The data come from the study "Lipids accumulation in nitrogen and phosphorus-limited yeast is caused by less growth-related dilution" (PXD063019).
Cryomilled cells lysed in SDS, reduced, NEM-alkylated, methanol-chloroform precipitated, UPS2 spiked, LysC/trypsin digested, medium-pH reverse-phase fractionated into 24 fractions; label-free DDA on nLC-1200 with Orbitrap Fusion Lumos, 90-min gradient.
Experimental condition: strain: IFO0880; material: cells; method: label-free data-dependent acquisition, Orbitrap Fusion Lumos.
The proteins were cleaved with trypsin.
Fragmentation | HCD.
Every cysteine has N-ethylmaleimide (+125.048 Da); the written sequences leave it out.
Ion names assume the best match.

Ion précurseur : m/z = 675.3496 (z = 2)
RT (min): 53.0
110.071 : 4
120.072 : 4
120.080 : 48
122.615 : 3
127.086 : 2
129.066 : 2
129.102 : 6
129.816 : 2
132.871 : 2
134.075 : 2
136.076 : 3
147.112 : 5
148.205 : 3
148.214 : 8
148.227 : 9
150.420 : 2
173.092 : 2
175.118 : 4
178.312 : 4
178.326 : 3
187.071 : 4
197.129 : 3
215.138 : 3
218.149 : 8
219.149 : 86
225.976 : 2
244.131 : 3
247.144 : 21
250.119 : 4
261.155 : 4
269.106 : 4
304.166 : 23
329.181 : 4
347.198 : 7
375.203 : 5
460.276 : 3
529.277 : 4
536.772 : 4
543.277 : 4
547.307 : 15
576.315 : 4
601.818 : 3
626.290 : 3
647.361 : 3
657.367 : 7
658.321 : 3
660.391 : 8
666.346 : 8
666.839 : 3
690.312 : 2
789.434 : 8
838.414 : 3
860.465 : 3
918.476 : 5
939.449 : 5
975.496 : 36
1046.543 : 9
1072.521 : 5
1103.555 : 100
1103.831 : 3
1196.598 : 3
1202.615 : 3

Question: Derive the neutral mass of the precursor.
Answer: M = (m/z − 1.00728) × 2 = 1348.685 Da.

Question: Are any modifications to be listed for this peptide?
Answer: No, nothing to report.

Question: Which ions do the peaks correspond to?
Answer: 147.112 -> y1, 218.149 -> y2, 460.276 -> y4, 547.307 -> y5, 660.391 -> y6, 789.434 -> y7, 918.476 -> y8, 975.496 -> y9, 1046.543 -> y10, 1103.555 -> y11, 1202.615 -> y12, 601.818 -> y12 2+, 247.144 -> b2, 304.166 -> b3, 375.203 -> b4, 690.312 -> b7, 129.102 -> y1-H2O, 329.181 -> y3-H2O, 543.277 -> y11-H2O 2+, 219.149 -> a2, 666.346 -> prec-H2O 2+, 666.839 -> prec-NH3 2+, 129.066 -> int(GA), 187.071 -> int(GE), 120.080 -> immonium F

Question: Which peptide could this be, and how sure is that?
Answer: FVGAGEEISIEAK
Assignment confidence: 99%

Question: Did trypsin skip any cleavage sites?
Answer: Count: 0.

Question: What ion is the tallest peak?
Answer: You are looking at y11 at m/z 1103.555, which corresponds to the last 11 residues (GAGEEISIEAK), charge 1+.

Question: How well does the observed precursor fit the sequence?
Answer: Computed m/z 675.3510, giving -2.1 ppm error.

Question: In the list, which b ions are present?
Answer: b2, b3, b4 and b7.